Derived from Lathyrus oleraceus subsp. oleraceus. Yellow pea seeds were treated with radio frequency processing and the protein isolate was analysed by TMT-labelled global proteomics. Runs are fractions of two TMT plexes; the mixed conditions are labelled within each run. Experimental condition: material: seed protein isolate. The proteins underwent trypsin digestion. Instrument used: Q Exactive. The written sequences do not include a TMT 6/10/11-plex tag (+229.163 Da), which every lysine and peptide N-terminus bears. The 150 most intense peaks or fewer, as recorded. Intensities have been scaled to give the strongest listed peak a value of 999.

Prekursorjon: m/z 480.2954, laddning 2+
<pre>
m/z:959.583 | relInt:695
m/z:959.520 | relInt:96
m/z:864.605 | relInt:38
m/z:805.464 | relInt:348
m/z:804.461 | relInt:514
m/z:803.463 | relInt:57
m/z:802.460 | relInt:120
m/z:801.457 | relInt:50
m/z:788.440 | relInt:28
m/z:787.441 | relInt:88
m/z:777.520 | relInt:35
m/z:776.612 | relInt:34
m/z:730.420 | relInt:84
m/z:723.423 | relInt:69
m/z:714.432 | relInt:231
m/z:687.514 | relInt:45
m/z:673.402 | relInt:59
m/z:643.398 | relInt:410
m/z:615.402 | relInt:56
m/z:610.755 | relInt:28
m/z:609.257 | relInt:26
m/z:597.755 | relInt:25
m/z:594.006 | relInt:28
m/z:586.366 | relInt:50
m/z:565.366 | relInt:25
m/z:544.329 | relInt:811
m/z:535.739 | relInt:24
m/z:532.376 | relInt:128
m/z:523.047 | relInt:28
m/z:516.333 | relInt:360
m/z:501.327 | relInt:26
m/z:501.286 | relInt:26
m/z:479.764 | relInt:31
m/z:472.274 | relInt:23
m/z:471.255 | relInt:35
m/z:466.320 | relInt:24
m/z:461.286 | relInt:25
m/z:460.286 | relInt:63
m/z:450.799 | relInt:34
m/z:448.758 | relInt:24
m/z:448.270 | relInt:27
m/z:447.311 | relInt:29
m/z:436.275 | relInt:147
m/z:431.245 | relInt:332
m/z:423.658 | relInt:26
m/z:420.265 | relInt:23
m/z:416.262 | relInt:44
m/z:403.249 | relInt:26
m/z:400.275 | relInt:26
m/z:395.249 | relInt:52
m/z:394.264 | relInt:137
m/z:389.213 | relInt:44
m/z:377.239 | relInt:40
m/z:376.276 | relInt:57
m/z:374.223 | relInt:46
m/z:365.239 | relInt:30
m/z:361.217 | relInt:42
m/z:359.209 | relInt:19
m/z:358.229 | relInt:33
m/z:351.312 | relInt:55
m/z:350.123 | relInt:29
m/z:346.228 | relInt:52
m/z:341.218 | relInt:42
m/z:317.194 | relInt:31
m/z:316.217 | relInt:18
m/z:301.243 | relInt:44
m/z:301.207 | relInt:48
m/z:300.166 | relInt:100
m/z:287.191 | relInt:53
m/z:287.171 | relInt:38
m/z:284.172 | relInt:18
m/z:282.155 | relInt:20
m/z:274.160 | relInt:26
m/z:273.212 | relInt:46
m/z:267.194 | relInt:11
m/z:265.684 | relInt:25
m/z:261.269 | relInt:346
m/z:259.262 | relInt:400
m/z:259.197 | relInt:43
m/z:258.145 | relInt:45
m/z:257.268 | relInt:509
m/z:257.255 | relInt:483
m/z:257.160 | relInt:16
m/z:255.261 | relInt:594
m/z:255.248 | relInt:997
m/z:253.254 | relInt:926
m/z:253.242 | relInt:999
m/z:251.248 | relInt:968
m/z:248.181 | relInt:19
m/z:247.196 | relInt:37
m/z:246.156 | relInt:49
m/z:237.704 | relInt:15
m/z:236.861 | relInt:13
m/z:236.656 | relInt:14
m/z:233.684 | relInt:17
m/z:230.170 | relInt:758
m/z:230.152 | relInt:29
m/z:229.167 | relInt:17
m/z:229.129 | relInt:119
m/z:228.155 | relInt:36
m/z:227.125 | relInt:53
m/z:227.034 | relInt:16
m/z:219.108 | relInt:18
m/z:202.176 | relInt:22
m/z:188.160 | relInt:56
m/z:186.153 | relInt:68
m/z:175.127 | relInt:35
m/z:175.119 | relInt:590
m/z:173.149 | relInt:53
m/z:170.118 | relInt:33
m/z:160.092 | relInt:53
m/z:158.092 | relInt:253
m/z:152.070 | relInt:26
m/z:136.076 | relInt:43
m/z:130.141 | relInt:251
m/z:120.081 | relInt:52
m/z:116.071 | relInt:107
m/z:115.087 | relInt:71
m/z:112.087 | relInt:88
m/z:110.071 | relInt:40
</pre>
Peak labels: y1 = 175.12 | y2 = 246.16 | y3 = 317.19 | y4 = 416.26 | y6 = 586.37 | y7 = 673.40 | b1 = 287.19 | b2 = 374.22 | b3 = 431.25 | b4 = 544.33 | b5 = 643.40 | b6 = 714.43 | y1-NH3 = 158.09 | y2-NH3 = 229.13 | y3-NH3 = 300.17 | a1 = 259.20 | a2 = 346.23 | a3 = 403.25 | a4 = 516.33 | a5 = 615.40 | parent = 959.58 | SGI internal = 258.15 | GIVA internal = 341.22 | imm(R-NH3) = 112.09 | tag ion = 230.17 | reporter = 130.14
Likeliest peptide: GSGIVAAR
Assignment confidence: 0.99
Close rivals: -
Modifications: only the fixed ones
Molecular formula: C38[13C]4H75N12[15N]O12
Monoisotopic mass: 958.5763 Da
Matched intensity: 35%
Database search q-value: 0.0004
Observed mass: 958.576 Da